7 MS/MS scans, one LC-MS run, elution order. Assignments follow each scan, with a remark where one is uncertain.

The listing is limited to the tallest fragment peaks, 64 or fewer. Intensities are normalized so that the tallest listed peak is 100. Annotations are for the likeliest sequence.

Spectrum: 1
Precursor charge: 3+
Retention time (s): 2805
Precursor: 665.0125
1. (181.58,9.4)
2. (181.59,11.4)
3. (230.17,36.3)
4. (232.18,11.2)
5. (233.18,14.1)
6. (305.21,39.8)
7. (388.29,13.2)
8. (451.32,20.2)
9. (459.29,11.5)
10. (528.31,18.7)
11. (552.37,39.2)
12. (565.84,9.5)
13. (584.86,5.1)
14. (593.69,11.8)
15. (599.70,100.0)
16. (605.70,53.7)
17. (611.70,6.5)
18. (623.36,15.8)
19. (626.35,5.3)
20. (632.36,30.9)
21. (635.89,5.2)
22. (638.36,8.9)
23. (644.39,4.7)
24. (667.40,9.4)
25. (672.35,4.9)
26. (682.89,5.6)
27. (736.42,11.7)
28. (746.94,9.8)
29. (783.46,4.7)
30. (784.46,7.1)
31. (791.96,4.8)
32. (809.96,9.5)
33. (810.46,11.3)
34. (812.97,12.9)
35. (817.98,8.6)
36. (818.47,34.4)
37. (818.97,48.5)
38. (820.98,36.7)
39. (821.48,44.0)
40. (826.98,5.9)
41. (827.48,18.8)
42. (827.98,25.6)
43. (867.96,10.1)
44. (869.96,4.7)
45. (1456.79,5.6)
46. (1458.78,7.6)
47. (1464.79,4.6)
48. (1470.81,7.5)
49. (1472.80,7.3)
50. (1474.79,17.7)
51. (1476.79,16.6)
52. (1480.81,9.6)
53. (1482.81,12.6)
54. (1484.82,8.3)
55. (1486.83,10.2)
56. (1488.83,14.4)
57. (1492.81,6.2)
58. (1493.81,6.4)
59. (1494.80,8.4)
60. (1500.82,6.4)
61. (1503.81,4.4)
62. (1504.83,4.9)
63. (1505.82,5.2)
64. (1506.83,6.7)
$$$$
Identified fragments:
intact tag: 305.21
y2: 552.37
parent-H3PO4(3+): 632.36
y1: 451.32
b3-H3PO4: 528.31
y4-H3PO4: 736.42
b2: 459.29
y3: 667.40
y8-H3PO4: 1493.81
y5-H3PO4(2+): 584.86
b7-H3PO4(2+): 672.35
Rank 1: (tmtpro)-PGS(ph)TK(tmtpro)S(ph)DTK(tmtpro) (prob. 0.90) or (tmtpro)-PGST(ph)K(tmtpro)S(ph)DTK(tmtpro) (prob. 0.05)
Too few site-determining ions to place the modification firmly.

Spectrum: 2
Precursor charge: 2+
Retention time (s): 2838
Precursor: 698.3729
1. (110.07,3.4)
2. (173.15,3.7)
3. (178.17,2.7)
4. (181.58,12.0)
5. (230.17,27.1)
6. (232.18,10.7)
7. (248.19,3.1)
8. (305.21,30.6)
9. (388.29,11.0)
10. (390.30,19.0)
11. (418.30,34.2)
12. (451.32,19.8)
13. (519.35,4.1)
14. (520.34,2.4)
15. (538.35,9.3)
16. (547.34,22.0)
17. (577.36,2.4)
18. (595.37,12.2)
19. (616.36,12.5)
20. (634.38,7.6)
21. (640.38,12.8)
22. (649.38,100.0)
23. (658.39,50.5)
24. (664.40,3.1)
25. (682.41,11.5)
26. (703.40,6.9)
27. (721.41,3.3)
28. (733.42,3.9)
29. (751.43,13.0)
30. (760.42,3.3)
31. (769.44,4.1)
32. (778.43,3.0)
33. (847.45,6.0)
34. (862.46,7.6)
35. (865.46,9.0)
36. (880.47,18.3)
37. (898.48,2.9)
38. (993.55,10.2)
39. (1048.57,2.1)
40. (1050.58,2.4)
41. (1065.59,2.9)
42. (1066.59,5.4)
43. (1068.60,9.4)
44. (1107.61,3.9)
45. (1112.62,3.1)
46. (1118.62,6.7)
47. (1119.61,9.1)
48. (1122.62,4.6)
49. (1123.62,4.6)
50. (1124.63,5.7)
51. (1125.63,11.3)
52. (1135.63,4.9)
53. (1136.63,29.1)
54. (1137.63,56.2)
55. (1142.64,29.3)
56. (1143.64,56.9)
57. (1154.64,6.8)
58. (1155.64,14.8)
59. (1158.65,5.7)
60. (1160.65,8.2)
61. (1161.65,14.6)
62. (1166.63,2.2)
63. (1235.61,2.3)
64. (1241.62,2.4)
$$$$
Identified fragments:
parent-H3PO4(2+): 649.38
b1: 418.30
intact tag: 305.21
b2: 547.34
y1: 451.32
a1: 390.30
y6-H3PO4: 880.47
y5-H3PO4: 751.43
b3-H3PO4: 616.36
y3: 595.37
y4: 682.41
y2: 538.35
b4-H3PO4: 703.40
b6-H3PO4: 847.45
a2: 519.35
b5-H3PO4: 760.42
y4-H2O: 664.40
y2-H2O: 520.34
y3-H2O: 577.36
Rank 1: (tmtpro)-LES(ph)SGSK(tmtpro) (prob. 0.70) or (tmtpro)-LESS(ph)GSK(tmtpro) (prob. 0.25)
Too few site-determining ions to place the modification firmly.

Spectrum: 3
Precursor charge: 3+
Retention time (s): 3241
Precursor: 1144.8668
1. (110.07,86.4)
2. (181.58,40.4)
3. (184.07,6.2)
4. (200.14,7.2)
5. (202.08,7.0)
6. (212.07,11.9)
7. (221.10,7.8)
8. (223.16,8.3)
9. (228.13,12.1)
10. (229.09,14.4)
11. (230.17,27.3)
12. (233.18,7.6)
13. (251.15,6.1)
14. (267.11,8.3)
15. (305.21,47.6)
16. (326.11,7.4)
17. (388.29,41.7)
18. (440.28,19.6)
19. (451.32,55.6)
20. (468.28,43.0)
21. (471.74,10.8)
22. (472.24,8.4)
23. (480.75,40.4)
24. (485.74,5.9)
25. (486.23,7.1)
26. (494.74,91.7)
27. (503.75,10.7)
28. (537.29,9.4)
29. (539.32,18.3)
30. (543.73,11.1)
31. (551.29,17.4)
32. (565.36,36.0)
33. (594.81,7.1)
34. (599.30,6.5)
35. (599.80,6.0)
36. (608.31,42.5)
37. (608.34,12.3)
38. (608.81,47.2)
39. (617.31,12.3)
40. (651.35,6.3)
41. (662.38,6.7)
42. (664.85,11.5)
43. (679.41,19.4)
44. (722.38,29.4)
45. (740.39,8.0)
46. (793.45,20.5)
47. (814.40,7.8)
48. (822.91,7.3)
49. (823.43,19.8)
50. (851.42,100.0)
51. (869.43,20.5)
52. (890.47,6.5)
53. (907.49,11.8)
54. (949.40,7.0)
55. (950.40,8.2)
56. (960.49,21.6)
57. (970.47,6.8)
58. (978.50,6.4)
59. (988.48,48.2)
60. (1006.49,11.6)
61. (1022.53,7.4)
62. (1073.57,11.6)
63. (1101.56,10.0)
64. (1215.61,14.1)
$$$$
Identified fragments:
y1: 451.32
y7-H2O(2+) isotope: 608.81
b1: 468.28
y7-H2O(2+): 608.31
y5(2+): 480.75
y5: 960.49
a1: 440.28
y7-H2O: 1215.61
y7(2+): 617.31
y6: 1073.57
b5(2+): 664.85
y5-H2O(2+): 471.74
y6(2+): 537.29
y5-NH3(2+): 472.24
Rank 1: (tmtpro)-YS(ph)FNK(tmtpro)FNSFNDM(ox)C(cam)INDIS(ph)K(tmtpro) (prob. 0.30) or (tmtpro)-YSFNK(tmtpro)FNS(ph)FNDM(ox)C(cam)INDIS(ph)K(tmtpro) (prob. 0.15) or anything else (prob. 0.55)
Too few site-determining ions to place the modification firmly.

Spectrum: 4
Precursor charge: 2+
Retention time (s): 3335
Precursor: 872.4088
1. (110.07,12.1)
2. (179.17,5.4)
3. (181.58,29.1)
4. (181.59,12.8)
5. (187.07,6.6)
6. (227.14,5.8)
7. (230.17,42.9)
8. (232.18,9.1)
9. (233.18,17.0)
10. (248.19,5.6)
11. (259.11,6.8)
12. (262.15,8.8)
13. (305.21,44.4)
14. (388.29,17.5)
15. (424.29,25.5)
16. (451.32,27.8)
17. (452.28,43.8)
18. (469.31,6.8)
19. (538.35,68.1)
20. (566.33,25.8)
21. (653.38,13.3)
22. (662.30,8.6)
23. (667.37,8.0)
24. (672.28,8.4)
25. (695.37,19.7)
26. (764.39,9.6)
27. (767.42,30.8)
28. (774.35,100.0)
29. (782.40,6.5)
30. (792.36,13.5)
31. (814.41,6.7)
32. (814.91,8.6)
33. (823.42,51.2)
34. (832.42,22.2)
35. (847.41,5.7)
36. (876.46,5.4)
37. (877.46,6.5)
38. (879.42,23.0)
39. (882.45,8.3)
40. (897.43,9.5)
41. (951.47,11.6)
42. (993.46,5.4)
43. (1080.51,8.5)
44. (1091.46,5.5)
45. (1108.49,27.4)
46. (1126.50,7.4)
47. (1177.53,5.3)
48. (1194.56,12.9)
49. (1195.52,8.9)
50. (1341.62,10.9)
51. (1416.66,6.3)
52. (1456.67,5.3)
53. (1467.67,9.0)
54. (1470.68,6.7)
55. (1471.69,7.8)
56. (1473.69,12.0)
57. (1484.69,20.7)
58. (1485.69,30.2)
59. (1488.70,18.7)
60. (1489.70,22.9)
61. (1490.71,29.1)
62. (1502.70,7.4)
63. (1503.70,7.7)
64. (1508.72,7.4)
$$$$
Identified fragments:
y2: 538.35
parent-H3PO4(2+): 823.42
intact tag: 305.21
b1: 452.28
y4: 767.42
y1: 451.32
b7-H3PO4: 1108.49
b2: 566.33
a1: 424.29
b5-H3PO4: 879.42
b3: 695.37
y3: 653.38
y8-H3PO4: 1194.56
y6-H3PO4: 951.47
b4-H3PO4: 764.39
b8-H3PO4: 1195.52
y7-H3PO4: 1080.51
y5: 882.45
a3: 667.37
b6-H3PO4: 993.46
Rank 1: (tmtpro)-FNES(ph)DNDSK(tmtpro) (prob. 0.99)

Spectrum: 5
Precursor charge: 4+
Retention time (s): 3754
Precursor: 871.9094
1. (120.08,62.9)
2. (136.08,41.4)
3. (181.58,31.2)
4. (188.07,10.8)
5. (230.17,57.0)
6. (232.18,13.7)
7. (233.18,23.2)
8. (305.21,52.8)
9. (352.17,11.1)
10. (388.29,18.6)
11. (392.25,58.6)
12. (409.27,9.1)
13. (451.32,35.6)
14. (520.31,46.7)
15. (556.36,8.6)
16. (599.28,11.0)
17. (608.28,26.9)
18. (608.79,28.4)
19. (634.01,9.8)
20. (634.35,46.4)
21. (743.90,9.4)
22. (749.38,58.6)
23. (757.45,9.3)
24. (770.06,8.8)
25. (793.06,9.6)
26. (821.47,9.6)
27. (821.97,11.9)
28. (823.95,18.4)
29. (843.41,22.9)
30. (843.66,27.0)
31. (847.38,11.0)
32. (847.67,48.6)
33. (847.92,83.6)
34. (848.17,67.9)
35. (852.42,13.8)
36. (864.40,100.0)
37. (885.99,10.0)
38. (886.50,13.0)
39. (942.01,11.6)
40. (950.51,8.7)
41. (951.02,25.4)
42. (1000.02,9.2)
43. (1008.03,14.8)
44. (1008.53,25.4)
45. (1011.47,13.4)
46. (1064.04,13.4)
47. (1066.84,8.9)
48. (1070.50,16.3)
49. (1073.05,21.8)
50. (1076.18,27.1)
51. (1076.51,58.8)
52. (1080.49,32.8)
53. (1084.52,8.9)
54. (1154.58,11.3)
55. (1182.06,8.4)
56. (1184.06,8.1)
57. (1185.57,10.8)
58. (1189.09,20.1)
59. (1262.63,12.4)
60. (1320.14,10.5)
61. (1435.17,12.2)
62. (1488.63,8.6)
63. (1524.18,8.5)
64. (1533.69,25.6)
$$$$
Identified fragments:
b5: 864.40
imm F: 120.08
b4: 749.38
b1: 392.25
intact tag: 305.21
b2: 520.31
b3: 634.35
imm Y: 136.08
y1: 451.32
b7-H3PO4: 1080.49
y11(2+) isotope: 1008.53
y11(2+): 1008.03
y12-NH3(2+): 1064.04
b6: 1011.47
y9(2+) isotope: 886.50
y8(2+) isotope: 821.97
y10-NH3(2+): 942.01
b5-NH3: 847.38
y9(2+): 885.99
y10(3+): 634.01
y8(2+): 821.47
y10(2+): 950.51
y4(2+): 556.36
Rank 1: (tmtpro)-SQNDDFS(ph)YEDEEEMNRNNK(tmtpro)K(tmtpro) (prob. 0.90) or (tmtpro)-SQNDDFSY(ph)EDEEEMNRNNK(tmtpro)K(tmtpro) (prob. 0.05)
Too few site-determining ions to place the modification firmly.

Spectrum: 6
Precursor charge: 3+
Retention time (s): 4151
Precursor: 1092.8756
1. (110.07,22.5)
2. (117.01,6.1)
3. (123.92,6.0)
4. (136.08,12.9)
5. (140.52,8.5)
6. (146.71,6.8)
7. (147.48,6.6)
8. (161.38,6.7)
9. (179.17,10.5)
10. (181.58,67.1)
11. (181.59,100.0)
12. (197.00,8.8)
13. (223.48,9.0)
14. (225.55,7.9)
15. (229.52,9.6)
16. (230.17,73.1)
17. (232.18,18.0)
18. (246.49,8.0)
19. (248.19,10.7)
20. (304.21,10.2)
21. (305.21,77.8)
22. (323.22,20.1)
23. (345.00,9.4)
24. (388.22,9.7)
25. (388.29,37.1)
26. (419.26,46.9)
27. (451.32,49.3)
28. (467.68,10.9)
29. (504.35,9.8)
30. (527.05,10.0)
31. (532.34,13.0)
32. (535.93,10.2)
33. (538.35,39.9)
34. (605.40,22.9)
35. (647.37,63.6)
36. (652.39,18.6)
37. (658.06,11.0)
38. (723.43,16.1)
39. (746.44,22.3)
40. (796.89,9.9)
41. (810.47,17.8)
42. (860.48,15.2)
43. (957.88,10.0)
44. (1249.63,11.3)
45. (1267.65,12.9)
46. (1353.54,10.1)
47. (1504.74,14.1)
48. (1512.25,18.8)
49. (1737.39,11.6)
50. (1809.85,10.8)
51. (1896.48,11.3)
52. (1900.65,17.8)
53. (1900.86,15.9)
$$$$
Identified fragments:
intact tag: 305.21
b3: 647.37
y1: 451.32
b1: 419.26
y2: 538.35
b4: 746.44
y3: 652.39
y5: 810.47
y4: 723.43
b5: 860.48
b2: 532.34
imm Y: 136.08
y9-NH3: 1249.63
a2: 504.35
Rank 1: (tmtpro)-NIDVNGSK(tmtpro)DEYS(ph)PETESANSK(tmtpro) (prob. 0.60) or (tmtpro)-NIDVNGS(ph)K(tmtpro)DEYSPETESANSK(tmtpro) (prob. 0.15) or (tmtpro)-NIDVNGSK(tmtpro)DEYSPET(ph)ESANSK(tmtpro) (prob. 0.10) or (tmtpro)-NIDVNGSK(tmtpro)DEY(ph)SPETESANSK(tmtpro) (prob. 0.05)
Too few site-determining ions to place the modification firmly.

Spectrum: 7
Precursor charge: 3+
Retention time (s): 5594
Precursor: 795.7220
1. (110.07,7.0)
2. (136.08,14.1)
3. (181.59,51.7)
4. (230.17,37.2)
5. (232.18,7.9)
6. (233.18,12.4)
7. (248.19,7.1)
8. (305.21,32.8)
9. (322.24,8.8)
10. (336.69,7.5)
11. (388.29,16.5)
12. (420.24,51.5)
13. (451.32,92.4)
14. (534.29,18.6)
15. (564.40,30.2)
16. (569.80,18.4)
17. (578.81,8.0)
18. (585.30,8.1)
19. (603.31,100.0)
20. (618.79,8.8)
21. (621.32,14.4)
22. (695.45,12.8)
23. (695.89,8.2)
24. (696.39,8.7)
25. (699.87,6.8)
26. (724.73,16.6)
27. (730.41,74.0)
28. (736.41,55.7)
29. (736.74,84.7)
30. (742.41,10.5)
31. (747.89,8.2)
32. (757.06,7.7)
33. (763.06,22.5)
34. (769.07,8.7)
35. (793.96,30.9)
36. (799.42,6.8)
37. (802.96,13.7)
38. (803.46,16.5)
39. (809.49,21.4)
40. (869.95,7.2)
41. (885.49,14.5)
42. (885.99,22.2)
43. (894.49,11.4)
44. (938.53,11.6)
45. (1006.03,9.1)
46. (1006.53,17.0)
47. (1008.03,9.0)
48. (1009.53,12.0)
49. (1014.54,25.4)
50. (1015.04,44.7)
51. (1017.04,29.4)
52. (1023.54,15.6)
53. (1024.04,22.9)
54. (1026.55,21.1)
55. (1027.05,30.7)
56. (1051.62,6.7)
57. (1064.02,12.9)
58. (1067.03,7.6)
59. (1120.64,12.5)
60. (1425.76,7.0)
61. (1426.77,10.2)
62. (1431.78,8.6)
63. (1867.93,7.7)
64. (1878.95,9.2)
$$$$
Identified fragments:
b3-H3PO4: 603.31
y1: 451.32
b1: 420.24
intact tag: 305.21
y11-H3PO4(2+): 793.96
y2: 564.40
parent-H3PO4(3+): 763.06
y4: 809.49
b2: 534.29
y3: 695.45
y7-H3PO4: 1120.64
y5: 938.53
b8-H3PO4(2+): 618.79
y9-H3PO4(2+) isotope: 696.39
y9-H3PO4(2+): 695.89
b5-H3PO4: 799.42
y6: 1051.62
Rank 1: (tmtpro)-DNS(ph)PVNRS(ph)LENMIK(tmtpro) (prob. 0.99)

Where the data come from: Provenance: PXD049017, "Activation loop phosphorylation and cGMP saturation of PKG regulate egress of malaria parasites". Organism(s): Plasmodium falciparum 3D7. The study examines how stimulation loop phosphorylation (T695) and cGMP binding regulate the Plasmodium falciparum cGMP-dependent protein kinase PKG during egress. Schizonts from a PKG-GFP control line and rapamycin-treated T695A and T695E mutant lines were synchronised with compound 2, released for 15 minutes, and profiled by TMTpro 18-plex phosphoproteomics. All conditions are mixed in each run. Conditions of this sample: strain: 3D7; material: schizonts; treatment: compound 2 for 2 h then washout for 15 min; extract: phosphopeptides (SMOAC TiO2 and Fe-NTA), high pH reversed-phase fraction; tmt mix: PKG-GFP control, pkg T695A and pkg T695E lines (rapamycin treated), 3 biological x 2 technical replicates; fraction: 4. Peptides were generated by digestion with trypsin. Recorded with HCD fragmentation (instrument: Orbitrap Eclipse).